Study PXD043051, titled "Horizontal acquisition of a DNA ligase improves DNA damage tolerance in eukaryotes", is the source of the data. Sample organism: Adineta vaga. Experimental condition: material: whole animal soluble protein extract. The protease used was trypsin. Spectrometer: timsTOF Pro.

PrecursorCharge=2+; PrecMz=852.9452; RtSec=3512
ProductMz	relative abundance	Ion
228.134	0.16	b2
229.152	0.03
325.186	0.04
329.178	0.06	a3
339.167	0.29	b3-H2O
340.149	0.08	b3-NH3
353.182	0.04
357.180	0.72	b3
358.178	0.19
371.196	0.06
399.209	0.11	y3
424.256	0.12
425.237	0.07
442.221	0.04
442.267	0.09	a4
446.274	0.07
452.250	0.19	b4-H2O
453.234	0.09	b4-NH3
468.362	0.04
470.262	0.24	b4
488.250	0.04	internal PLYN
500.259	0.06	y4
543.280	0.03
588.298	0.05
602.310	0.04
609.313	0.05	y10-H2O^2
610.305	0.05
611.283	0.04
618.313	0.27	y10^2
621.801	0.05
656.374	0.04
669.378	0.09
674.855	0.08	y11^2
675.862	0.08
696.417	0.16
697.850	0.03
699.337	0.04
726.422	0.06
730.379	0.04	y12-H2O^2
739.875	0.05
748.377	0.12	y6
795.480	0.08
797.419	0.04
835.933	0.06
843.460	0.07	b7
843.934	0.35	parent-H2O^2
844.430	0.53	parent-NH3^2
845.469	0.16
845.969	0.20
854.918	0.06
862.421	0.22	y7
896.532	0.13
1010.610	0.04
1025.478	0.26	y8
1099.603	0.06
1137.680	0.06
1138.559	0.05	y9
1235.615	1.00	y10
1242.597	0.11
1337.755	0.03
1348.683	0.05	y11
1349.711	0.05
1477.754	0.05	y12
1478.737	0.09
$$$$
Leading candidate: QVEIPLYNFTTHSR
Probability: 99%
Molecular formula: C77H117N21O23 | Calculated mass: 1703.8631 Da | Backbone bonds with an ion: 9 of 13 | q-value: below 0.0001